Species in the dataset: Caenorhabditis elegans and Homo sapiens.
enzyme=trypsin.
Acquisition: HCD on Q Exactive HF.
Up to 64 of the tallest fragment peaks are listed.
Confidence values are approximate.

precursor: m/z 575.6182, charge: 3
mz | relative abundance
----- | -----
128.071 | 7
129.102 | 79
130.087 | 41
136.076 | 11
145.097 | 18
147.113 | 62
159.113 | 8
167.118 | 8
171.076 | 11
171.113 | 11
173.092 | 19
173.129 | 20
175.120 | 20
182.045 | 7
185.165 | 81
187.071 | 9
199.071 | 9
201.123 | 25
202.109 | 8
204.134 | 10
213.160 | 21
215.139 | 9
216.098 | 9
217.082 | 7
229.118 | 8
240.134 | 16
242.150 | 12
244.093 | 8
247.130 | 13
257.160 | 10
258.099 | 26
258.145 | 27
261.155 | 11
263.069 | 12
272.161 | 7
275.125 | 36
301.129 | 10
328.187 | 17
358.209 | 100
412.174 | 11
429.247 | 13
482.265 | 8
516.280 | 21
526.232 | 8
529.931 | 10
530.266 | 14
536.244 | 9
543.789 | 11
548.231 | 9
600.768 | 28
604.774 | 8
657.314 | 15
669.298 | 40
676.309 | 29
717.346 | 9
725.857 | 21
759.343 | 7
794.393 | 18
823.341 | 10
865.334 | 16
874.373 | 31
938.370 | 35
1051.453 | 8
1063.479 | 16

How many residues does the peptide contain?
Length: 13 residues.

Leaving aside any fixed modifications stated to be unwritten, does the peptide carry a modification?
Modifications to report: none.

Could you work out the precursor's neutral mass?
Take the m/z, subtract 1.00728, multiply what remains by 3, and you get 1723.833 Da.

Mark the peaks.
129.102 is y1-H2O, 130.087 is y1-NH3, 136.076 is Imm-Y, 147.113 is y1, 247.130 is a2, 257.160 is y2-H2O, 258.145 is y2-NH3, 275.125 is b2, 529.931 is y12^3, 530.266 is y12^3 isotope, 548.231 is b8^2, 604.774 is b9^2, 669.298 is b10^2, 717.346 is y11-NH3^2, 725.857 is y11^2, 794.393 is y12^2

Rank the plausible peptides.
HHYEQDREIELQK
Posterior probability: 0.99